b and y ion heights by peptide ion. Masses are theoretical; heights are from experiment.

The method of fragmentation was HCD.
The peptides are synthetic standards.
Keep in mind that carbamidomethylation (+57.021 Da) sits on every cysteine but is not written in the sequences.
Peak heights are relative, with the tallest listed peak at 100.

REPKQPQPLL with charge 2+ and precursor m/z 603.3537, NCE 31
245.19 = 9 y2
286.15 = 11 b2
342.24 = 55 y3
368.71 = 7 b6(2+)
432.74 = 23 b7(2+)
481.26 = 18 b8(2+)
511.30 = 12 b4
537.81 = 32 b9(2+)
567.35 = 9 y5
639.36 = 40 b5
736.41 = 10 b6
864.47 = 100 b7
920.56 = 5 y8

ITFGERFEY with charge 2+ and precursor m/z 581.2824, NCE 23
182.08 = 16 y1
215.14 = 59 b2
311.12 = 1 y2
419.23 = 2 b4
458.19 = 1 y3
474.22 = 39 y7(2+)
490.75 = 13 b8(2+)
524.74 = 12 y8(2+)
614.29 = 4 y4
704.37 = 2 b6
743.34 = 5 y5
800.36 = 34 y6
851.44 = 3 b7
947.43 = 100 y7
980.48 = 13 b8
1048.47 = 29 y8

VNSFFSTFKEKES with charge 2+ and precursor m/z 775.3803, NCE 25
214.12 = 49 b2
301.15 = 37 b3
363.19 = 19 y3
448.22 = 10 b4
492.23 = 14 y4
551.77 = 8 y9(2+)
595.29 = 10 b5
620.33 = 14 y5
625.31 = 8 y10(2+)
658.34 = 23 b11(2+)
668.82 = 51 y11(2+)
722.86 = 100 b12(2+)
725.85 = 47 y12(2+)
767.39 = 29 y6
868.44 = 22 y7
955.47 = 52 y8
1102.54 = 63 y9
1187.57 = 13 b10
1249.61 = 17 y10
1315.67 = 10 b11
1336.64 = 27 y11

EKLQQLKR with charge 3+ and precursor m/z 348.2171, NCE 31
152.11 = 1 y2(2+)
175.12 = 100 y1
208.65 = 7 y3(2+)
258.14 = 2 b2
272.68 = 3 y4(2+)
303.21 = 60 y2
336.71 = 27 y5(2+)
393.25 = 73 y6(2+)
416.30 = 55 y3
434.77 = 1 b7(2+)
457.30 = 11 y7(2+)
544.36 = 65 y4
672.42 = 24 y5
785.50 = 4 y6

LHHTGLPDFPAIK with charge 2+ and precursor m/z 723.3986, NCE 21
147.11 = 4 y1
251.15 = 46 b2
260.20 = 2 y2
388.21 = 20 b3
428.29 = 7 y4
489.26 = 11 b4
546.28 = 2 b5
575.36 = 25 y5
593.80 = 6 b11(2+)
598.33 = 100 y11(2+)
650.35 = 12 b12(2+)
659.36 = 24 b6
666.86 = 22 y12(2+)
787.43 = 24 y7
871.44 = 18 b8
900.52 = 2 y8
957.54 = 17 y9
1018.51 = 7 b9
1058.59 = 25 y10
1186.60 = 4 b11
1195.65 = 44 y11
1299.68 = 5 b12

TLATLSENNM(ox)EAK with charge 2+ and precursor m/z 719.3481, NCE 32
147.11 = 14 y1
215.14 = 100 b2
218.15 = 16 y2
286.18 = 33 b3
347.19 = 5 y3
387.22 = 16 b4
494.23 = 8 y4
500.31 = 3 b5
526.24 = 4 y9(2+)
608.27 = 10 y5
722.31 = 20 y6
851.36 = 30 y7
938.39 = 78 y8
1051.47 = 29 y9
1152.52 = 27 y10
1223.56 = 28 y11

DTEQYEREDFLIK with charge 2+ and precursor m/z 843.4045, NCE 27
147.11 = 77 y1
217.08 = 3 b2
260.20 = 77 y2
346.12 = 3 b3
373.28 = 19 y3
474.18 = 7 b4
520.35 = 76 y4
583.73 = 25 b9(2+)
606.82 = 4 y9(2+)
635.38 = 10 y5
637.25 = 6 b5
657.27 = 44 b10(2+)
670.85 = 34 y10(2+)
713.81 = 26 b11(2+)
735.37 = 13 y11(2+)
764.42 = 4 y6
766.29 = 6 b6
770.35 = 5 b12(2+)
785.89 = 100 y12(2+)
920.52 = 13 y7
922.39 = 5 b7
1049.56 = 5 y8
1051.43 = 11 b8
1166.46 = 90 b9
1212.63 = 10 y9
1313.53 = 58 b10
1340.68 = 3 y10
1426.61 = 97 b11
1539.70 = 48 b12

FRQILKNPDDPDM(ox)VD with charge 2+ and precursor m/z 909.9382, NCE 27
380.15 = 10 y3
545.32 = 8 b4
592.23 = 67 y5
614.33 = 10 b10(2+)
658.40 = 11 b5
707.26 = 8 y6
720.37 = 12 b12(2+)
786.50 = 23 b6
793.89 = 23 b13(2+)
843.42 = 33 b14(2+)
900.54 = 28 b7
919.33 = 31 y8
1033.38 = 9 y9
1112.62 = 22 b9
1227.65 = 100 b10
1439.73 = 5 b12

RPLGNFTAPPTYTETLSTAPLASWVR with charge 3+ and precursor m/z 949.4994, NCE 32
175.12 = 11 y1
254.16 = 2 b2
274.19 = 3 y2
414.74 = 4 y7(2+)
429.24 = 1 b8(2+)
460.27 = 4 y3
477.76 = 5 b9(2+)
526.29 = 2 b10(2+)
538.31 = 2 b5
547.30 = 8 y4
576.81 = 6 b11(2+)
618.34 = 8 y5
658.34 = 4 b12(2+)
685.38 = 3 b6
708.87 = 9 b13(2+)
731.42 = 3 y6
786.43 = 11 b7
823.91 = 8 b15(2+)
828.47 = 95 y7
857.46 = 100 b8
880.45 = 3 b16(2+)
899.51 = 34 y8
923.97 = 1 b17(2+)
954.52 = 4 b9
974.49 = 1 b18(2+)
995.52 = 6 y18(2+)
1000.56 = 31 y9
1051.57 = 9 b10
1087.59 = 56 y10
1152.62 = 12 b11
1200.67 = 12 y11
1301.72 = 9 y12
1315.68 = 10 b12
1416.73 = 4 b13
1430.76 = 3 y13
1531.81 = 2 y14
1545.77 = 4 b14
1646.82 = 2 b15

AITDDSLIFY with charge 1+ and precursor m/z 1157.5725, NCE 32
182.08 = 3 y1
185.13 = 22 b2
286.18 = 17 b3
329.15 = 18 y2
401.20 = 15 b4
442.23 = 2 y3
516.23 = 22 b5
603.26 = 100 b6
716.35 = 54 b7
829.43 = 7 b8
976.50 = 1 b9

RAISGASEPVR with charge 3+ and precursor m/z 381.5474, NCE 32
175.12 = 34 y1
186.12 = 17 y3(2+)
228.15 = 6 b2
274.19 = 12 y2
341.23 = 9 b3
371.24 = 100 y3
428.26 = 8 b4
485.28 = 61 b5
500.28 = 11 y4
556.32 = 26 b6
587.31 = 27 y5
643.35 = 11 b7
658.35 = 2 y6
715.37 = 2 y7
772.39 = 2 b8

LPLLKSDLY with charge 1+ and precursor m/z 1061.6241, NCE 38
211.14 = 100 b2
295.17 = 2 y2
324.23 = 70 b3
437.31 = 14 b4
565.41 = 3 b5
625.32 = 9 y5
652.44 = 3 b6
738.40 = 2 y6
767.47 = 8 b7
880.55 = 2 b8